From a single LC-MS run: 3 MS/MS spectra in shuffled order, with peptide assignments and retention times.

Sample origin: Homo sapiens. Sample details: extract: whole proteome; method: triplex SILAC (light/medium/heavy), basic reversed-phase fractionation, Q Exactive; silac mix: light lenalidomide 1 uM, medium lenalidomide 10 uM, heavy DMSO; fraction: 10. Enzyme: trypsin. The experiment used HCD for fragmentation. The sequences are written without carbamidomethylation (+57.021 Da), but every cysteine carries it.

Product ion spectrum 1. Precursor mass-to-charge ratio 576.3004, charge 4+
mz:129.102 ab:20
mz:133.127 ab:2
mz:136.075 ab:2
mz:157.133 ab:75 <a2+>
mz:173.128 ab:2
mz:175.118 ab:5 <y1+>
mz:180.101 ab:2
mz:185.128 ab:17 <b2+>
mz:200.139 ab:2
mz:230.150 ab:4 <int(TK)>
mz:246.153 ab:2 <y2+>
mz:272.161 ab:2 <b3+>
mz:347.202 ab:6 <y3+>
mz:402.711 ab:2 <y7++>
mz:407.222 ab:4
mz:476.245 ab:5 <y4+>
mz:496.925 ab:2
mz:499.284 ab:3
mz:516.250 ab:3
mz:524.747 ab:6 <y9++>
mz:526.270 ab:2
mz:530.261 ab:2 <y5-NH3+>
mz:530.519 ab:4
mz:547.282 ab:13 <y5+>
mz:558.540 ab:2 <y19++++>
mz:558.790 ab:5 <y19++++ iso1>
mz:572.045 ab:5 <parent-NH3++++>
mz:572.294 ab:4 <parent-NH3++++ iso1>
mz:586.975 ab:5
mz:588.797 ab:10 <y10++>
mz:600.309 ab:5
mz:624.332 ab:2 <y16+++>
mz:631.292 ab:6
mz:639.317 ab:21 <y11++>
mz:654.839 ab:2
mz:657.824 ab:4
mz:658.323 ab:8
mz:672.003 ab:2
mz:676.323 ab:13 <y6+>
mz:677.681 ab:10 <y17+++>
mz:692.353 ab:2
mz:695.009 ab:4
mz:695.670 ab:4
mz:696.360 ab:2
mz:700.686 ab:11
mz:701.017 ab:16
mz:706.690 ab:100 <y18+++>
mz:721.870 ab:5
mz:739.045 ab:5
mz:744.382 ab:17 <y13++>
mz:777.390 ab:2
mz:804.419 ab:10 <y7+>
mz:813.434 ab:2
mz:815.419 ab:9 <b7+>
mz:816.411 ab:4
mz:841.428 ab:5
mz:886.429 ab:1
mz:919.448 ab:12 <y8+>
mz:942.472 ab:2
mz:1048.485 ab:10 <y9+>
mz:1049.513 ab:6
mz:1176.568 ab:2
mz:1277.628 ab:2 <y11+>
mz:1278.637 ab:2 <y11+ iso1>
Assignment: ALSCLRNPLTKEDKEAETAR
Est. probability: 99%
Elution time: 35.3 minutes

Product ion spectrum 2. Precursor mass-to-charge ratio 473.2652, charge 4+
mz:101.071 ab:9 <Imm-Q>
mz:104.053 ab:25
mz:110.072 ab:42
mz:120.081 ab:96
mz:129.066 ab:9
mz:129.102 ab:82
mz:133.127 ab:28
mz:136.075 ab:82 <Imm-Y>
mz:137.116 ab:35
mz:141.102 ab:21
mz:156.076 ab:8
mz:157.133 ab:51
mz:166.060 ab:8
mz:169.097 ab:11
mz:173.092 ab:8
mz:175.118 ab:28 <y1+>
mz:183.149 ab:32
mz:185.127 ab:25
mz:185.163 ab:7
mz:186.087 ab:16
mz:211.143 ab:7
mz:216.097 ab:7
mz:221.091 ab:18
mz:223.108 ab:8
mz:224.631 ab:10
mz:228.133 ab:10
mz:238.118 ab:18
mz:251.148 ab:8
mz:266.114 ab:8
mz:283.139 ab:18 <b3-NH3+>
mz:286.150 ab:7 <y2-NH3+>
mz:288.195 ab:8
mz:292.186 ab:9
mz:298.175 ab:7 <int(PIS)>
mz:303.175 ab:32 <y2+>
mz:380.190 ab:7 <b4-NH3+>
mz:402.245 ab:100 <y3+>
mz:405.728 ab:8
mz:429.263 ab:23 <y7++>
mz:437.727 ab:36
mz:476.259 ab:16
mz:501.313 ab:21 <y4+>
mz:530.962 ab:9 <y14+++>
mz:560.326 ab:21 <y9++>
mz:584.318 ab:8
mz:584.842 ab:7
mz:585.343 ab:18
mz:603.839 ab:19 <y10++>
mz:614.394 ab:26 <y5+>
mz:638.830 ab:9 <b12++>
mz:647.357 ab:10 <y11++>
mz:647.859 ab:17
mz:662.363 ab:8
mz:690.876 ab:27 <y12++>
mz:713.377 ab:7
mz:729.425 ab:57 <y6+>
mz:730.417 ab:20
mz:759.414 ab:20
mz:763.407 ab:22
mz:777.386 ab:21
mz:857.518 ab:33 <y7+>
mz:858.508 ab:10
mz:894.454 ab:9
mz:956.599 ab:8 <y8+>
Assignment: NGKPISSSYVKDLVVQR
Est. probability: 99%
Elution time: 45.8 minutes

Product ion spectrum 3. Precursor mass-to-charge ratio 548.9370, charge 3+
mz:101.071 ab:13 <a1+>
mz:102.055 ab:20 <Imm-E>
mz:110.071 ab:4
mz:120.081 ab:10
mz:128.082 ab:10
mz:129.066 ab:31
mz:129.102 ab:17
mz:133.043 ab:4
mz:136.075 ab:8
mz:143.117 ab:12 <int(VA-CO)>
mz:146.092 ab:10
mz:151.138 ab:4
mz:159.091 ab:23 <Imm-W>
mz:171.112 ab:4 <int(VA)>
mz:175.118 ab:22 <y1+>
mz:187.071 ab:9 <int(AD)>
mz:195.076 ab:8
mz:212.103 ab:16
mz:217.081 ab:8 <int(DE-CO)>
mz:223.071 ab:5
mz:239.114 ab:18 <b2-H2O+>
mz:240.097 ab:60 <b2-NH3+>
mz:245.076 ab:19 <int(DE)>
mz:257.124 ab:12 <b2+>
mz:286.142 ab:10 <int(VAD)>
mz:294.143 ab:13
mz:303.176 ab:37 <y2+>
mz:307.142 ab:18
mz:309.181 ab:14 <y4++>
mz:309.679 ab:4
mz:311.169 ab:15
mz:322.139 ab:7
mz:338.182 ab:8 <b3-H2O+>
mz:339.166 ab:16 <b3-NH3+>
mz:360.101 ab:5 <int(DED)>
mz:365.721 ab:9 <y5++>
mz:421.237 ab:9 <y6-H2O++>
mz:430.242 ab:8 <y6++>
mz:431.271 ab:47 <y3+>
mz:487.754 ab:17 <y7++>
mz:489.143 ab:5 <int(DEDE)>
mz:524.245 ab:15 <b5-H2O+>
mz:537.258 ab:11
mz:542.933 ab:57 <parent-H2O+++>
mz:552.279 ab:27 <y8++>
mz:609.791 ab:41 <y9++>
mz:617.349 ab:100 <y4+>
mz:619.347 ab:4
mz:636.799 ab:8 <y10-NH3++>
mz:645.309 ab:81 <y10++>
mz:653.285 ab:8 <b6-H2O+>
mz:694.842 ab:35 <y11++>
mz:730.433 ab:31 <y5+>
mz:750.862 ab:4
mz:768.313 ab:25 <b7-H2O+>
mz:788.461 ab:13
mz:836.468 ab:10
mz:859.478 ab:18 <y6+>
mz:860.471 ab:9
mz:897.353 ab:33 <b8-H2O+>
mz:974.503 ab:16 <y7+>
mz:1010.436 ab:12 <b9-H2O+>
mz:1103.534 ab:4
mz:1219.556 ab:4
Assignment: QQVADEDEIWKQR
Est. probability: 99%
Elution time: 40.3 minutes